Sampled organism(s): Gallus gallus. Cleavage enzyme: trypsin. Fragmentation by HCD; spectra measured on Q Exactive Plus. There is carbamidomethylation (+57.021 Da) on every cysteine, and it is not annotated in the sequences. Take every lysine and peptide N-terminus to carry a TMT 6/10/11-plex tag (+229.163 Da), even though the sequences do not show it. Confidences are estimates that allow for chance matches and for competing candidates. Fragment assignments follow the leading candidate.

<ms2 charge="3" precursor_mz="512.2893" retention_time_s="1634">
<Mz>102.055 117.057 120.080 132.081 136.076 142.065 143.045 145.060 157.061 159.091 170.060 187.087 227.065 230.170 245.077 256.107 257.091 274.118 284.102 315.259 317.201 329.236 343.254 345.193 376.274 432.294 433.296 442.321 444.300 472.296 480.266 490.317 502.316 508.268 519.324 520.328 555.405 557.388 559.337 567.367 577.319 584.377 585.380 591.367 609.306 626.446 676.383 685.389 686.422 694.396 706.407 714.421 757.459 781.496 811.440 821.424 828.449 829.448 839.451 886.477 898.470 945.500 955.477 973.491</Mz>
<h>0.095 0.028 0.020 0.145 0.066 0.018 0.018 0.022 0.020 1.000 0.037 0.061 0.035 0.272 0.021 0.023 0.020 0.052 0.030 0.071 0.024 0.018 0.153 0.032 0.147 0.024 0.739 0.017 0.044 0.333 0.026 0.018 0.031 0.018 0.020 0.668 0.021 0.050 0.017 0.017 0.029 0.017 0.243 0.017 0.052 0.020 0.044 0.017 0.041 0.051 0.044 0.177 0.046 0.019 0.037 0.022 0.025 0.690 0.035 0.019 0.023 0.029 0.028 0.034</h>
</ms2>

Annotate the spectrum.
y1 376.274
y2 433.296
y3 520.328
y4 706.407
b1 343.254
b2 472.296
b3 585.380
b4 714.421
b5 829.448
y3-18 502.316
y4-17^2 345.193
b3-18 567.367
b5-18 811.440
a1 315.259
a2 444.300
a3 557.388
a4 686.422
int(SG) 145.060
int(ED-18) 227.065
int(ED) 245.077
int(WS-18) 256.107
int(WS) 274.118
immonium E 102.055
immonium W 159.091
cleaved tag 230.170

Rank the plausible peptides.
1. IELEDWSGK [almost certain]

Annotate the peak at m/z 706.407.
What appears at m/z 706.407 is y4, namely the last 4 residues (WSGK), charge 1+.

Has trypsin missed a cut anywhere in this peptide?
No site was missed.